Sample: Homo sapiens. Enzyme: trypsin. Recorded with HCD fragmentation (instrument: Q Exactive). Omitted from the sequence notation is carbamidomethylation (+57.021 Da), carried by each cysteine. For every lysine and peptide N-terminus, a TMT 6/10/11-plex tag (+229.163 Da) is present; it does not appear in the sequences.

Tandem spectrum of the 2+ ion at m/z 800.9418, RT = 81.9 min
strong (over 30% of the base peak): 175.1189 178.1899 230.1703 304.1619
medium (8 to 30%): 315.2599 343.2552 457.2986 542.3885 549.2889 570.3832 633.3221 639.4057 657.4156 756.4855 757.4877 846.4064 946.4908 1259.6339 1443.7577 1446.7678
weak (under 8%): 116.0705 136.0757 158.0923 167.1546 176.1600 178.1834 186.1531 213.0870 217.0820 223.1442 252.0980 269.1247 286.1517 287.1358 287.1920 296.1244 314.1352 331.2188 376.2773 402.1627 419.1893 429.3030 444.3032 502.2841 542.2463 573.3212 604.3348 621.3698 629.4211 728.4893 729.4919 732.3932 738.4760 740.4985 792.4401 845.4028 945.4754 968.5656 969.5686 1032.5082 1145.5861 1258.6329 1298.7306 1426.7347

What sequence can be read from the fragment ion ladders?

The precursor's neutral mass is 1599.869 Da, given m/z 800.9418 and charge 2+.

For the y series, read from the C-terminus and start from water plus a proton (19.018):
y1 175.1189: +156.1011 = R
y2 304.1619: +129.0430 = E
y3 419.1893: +115.0274 = D
y5 633.3221: +214.1328 = possibly L/I + T (order not shown)
y7 845.4028: +212.0807 = possibly D + P (order not shown)
y? 1258.6329: +413.2301 = a gap of unknown composition
From the end of the y ladder to the whole peptide (MH+): 342.24 = L/I with the terminal +229.16

b ions, from the N-terminus, starting at a proton (1.007):
b1 343.2552: +342.2479 = L/I with the terminal +229.16
b2 457.2986: +114.0434 = N
b3 570.3832: +113.0846 = L/I
b4 657.4156: +87.0324 = S
b5 756.4855: +99.0699 = V
b7 968.5656: +212.0801 = possibly D + P (order not shown)

That gives LNLSV{212.0801}{214.1328}DER; these steps do not settle the rest. L = Leu or Ile.

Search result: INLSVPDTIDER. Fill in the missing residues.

212.0801: PD, 212.080 by calculation
214.1328: TI, 214.132 by calculation
Its calculated mass is 1599.867 Da, and the precursor gives 1599.869.

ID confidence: 99%
Fragment annotation: y2 = 304.16 | whole tag = 230.17 | y1 = 175.12 | b4 = 657.42 | y5 = 633.32 | b2 = 457.30 | b1 = 343.26 | a1 = 315.26 | b5 = 756.49 | b3 = 570.38 | a3 = 542.39 | b4-H2O = 639.41 | b5-H2O = 738.48 | PDT internal = 314.14 | y2-NH3 = 287.14 | y7 = 845.40 | b7 = 968.57 | a5 = 728.49 | y1-NH3 = 158.09 | a4 = 629.42 | y2-H2O = 286.15 | PDT-H2O internal = 296.12 | PD internal = 213.09 | y11 = 1258.63 | DT internal = 217.08 | PDTID internal = 542.25 | y3 = 419.19 | y3-NH3 = 402.16 | a2 = 429.30